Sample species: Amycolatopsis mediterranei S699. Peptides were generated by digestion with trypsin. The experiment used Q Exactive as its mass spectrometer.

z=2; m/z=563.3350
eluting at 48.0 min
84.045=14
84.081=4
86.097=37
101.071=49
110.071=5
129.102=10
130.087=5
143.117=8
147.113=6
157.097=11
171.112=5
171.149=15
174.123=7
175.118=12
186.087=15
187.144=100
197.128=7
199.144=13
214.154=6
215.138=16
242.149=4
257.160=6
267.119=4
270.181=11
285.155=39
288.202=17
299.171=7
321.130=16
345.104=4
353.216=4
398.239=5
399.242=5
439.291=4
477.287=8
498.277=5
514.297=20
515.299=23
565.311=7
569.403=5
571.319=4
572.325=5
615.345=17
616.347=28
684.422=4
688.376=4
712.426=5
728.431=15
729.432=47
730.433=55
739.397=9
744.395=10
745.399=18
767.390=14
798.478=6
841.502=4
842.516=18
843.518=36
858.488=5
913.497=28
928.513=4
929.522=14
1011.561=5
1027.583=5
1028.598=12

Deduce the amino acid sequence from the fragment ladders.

Precursor: m/z 563.3350; charge: 2+; neutral mass: 1124.655 Da.

y ions in order from the C-terminus, measured from water plus a proton (19.018):
y1 175.118: +156.100 = R
y2 288.202: +113.084 = L/I
y4 514.297: +226.095 = possibly E + P
y5 615.345: +101.048 = T
y6 728.431: +113.086 = L/I
Intact peptide (MH+) less the final y ion: 397.23 = a stretch of undetermined residues

b ladder, starting at 1.007 for a proton, read from the N-terminus:
b 157.097: +156.090 = possibly R, or G + V
b 285.155: +128.058 = Q
b 398.239: +113.084 = L/I

Putting the steps together: [gap 156.090]QLLT[gap 226.095]LR. This is not a full sequence. Leu and Ile weigh the same, so both are written L.

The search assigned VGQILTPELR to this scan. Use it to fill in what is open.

156.090: VG, 156.090 by calculation
226.095: PE, 226.095 by calculation
Calculated mass 1124.655 Da; observed 1124.655 Da.

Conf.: 99%
Peak annotations: 101.071 = imm. Q, 285.155 = b3, 86.097 = imm. L/I, 514.297 = y4, 288.202 = y2, 615.345 = y5, 728.431 = y6, 84.045 = imm. E-H2O, 175.118 = y1, 157.097 = b2, 129.102 = a2, 299.171 = y5-H2O^2, 257.160 = a3, 398.239 = b4